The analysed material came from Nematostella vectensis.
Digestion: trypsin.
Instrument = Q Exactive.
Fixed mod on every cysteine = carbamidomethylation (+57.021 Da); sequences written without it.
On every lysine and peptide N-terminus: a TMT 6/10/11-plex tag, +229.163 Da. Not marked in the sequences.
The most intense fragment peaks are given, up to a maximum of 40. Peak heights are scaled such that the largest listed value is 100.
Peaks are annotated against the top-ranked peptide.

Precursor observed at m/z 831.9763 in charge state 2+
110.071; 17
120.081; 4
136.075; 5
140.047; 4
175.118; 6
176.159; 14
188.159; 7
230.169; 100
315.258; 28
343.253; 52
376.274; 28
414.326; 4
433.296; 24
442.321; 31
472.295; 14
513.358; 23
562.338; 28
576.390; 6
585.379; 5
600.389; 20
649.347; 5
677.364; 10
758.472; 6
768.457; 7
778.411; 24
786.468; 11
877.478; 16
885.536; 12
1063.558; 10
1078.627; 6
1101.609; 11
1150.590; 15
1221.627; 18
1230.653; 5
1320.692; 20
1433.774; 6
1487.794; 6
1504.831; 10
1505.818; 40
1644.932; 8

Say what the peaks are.
  230.169 cleaved tag
  315.258 a1
  343.253 b1
  376.274 y1
  414.326 a2
  433.296 y2
  442.321 b2
  513.358 b3
  562.338 y3
  600.389 b4
  677.364 y4
  758.472 a5
  768.457 b5-H2O
  778.411 y5
  786.468 b5
  877.478 y6
  885.536 b6
  1063.558 y7
  1101.609 b8
  1150.590 y8
  1221.627 y9
  1230.653 b9
  1320.692 y10

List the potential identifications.
IVASWVTDEGK, 99%

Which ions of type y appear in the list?
y1, y2, y3, y4, y5, y6, y7, y8, y9 and y10.

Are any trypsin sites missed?
No, none.

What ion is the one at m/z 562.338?
Ion: y3. m/z: 562.338. Corresponds to the last 3 residues (EGK), charge 1+.

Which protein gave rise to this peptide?
Uncharacterized protein (NEMVEDRAFT_v1g248321, A7T095), residues 702 to 712; the same sequence is also encoded elsewhere (other genes: 1).